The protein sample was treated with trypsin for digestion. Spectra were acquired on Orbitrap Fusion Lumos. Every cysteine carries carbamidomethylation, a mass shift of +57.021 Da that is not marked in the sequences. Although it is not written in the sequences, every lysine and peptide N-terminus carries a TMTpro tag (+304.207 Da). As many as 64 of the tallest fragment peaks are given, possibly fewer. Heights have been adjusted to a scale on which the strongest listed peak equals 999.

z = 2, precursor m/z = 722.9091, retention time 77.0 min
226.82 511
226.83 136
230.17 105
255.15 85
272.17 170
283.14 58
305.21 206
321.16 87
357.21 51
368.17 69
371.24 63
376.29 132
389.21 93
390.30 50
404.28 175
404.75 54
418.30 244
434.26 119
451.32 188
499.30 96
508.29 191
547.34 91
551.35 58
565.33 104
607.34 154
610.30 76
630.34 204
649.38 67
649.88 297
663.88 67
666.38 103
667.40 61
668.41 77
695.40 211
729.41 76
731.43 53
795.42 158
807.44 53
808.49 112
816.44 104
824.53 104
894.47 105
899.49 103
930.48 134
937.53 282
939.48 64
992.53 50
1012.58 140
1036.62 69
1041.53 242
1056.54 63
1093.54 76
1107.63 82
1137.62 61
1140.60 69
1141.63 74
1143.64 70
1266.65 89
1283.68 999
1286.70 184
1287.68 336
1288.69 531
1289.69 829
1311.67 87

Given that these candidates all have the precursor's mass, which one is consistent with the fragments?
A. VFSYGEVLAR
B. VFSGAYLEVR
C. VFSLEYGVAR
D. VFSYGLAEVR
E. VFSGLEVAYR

VFSGLEVAYR, listed as E. Matching the b and y ions to the spectrum gives 5 for A, 6 for B, 5 for C, 5 for D and 10 for E.

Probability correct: 99%
Peak annotations:
305.21  tag ion
321.16  y2-NH3
376.29  a1
404.28  b1
508.29  y4
551.35  b2
695.40  b4
807.44  y7
808.49  b5
894.47  y8
937.53  b6
1041.53  y9
1107.63  b8